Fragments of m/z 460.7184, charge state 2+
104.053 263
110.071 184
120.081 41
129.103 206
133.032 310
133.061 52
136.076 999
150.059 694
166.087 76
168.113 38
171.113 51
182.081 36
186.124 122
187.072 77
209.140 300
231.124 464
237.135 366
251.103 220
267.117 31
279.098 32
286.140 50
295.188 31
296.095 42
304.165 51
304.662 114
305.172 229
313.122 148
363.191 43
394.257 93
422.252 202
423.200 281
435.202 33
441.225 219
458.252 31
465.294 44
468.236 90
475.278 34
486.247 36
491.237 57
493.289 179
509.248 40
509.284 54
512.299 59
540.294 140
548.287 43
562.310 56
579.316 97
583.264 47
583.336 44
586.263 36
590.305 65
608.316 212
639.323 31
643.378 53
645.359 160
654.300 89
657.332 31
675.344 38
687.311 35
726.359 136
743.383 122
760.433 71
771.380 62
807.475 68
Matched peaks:
y1: 150.059
y2: 313.122
b2: 186.124
b4: 422.252
b5: 493.289
b6: 608.316
b6++: 304.662
b7: 771.380
y7-H2O++: 423.200
b2-H2O: 168.113
b3-H2O: 305.172
b5-H2O: 475.278
b6-H2O: 590.305
a3: 295.188
a4: 394.257
a5: 465.294
a7: 743.383
internal-VA: 171.113
internal-AD: 187.072
internal-HV-CO: 209.140
internal-HV: 237.135
internal-DY-CO: 251.103
internal-DY: 279.098
internal-VAD: 286.140
immonium M: 104.053
immonium H: 110.071
immonium Y: 136.076
Rank 1: GKHVADYM - 99%
Chemical formula: C40H61N11O12S; Monoisotopic mass: 919.4222 Da; Precursor error: +0.1 ppm; Backbone bonds with an ion: 5 of 7; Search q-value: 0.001; Protein's organism: Caenorhabditis elegans; Specificity: one end was not made by the enzyme; Order not shown by the fragments: G1-K2, H3-V4

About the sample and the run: The sample is from Caenorhabditis elegans. The sample: strain: syp-4::ha(ie29); gfp::cosa-1(meIs8); genotype: HA-tagged SYP-4, GFP-tagged COSA-1; material: meiotic nuclei from germline; time: young adult (48 hours after L1); medium: peptone-enriched nematode growth medium with E. coli OP50; treatment: bait: anti-HA antibody (SYP-4::HA); extract: anti-HA immunoprecipitation, in-gel digestion. Enzyme: chymotrypsin.